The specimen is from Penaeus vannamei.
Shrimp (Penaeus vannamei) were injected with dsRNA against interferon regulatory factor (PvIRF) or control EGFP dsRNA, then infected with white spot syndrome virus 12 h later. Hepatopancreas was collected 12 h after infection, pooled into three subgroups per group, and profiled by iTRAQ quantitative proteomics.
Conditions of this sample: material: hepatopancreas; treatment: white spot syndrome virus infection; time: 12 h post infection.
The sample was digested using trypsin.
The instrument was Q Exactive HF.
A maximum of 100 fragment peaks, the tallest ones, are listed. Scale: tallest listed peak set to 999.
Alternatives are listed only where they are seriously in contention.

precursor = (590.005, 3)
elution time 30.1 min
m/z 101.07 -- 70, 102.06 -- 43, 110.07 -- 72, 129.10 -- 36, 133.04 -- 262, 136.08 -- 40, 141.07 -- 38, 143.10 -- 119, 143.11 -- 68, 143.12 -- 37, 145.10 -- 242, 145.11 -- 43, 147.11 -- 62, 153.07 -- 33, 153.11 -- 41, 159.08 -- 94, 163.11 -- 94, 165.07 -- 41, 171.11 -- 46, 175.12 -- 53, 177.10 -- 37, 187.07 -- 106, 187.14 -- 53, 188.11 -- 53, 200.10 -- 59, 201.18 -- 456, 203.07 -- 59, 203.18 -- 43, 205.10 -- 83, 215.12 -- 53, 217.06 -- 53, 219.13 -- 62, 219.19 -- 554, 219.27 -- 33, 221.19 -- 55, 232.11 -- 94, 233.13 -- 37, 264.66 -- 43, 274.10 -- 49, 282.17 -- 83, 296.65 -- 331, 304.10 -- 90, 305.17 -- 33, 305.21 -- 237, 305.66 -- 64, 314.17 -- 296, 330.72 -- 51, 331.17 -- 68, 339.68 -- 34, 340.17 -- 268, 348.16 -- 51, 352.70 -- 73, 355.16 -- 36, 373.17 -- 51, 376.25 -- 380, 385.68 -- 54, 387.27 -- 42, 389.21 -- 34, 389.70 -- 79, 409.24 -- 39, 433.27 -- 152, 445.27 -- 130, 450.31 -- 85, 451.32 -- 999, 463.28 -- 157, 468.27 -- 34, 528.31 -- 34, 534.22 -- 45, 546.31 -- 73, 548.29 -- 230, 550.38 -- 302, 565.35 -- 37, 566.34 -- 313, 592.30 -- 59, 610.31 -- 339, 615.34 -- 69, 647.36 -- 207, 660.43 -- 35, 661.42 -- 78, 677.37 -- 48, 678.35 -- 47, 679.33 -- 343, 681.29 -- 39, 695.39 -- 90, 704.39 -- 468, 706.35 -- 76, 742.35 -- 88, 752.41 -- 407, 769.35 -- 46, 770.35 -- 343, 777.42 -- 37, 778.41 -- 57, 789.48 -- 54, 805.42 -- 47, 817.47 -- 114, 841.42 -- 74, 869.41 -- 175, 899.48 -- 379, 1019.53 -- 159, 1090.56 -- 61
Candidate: [+304.2054]-QDVGLSDAQVK[+304.2054]
Chance of being right: 99%
Mods: an iTRAQ 8-plex tag on the N-terminus and an iTRAQ 8-plex tag on K11; Formula: C62[13C]14H130N20[15N]2O25; Matched intensity: 26%; Cleavages seen: 9 of 10; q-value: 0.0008; Measured neutral mass: 1766.993 Da; Order not fixed by the main ion series: S6-D7
Fragment ions: 451.32 is y1; 550.38 is y2; 433.27 is b1; 548.29 is b2; 647.36 is b3; 704.39 is b4; 817.47 is b5; 1019.53 is b7; 1090.56 is b8; 660.43 is y3-H2O; 661.42 is y3-NH3; 789.48 is a5; 274.10 is internal SDA; 373.17 is internal GLSD; 101.07 is imm Q; 305.21 is tag ion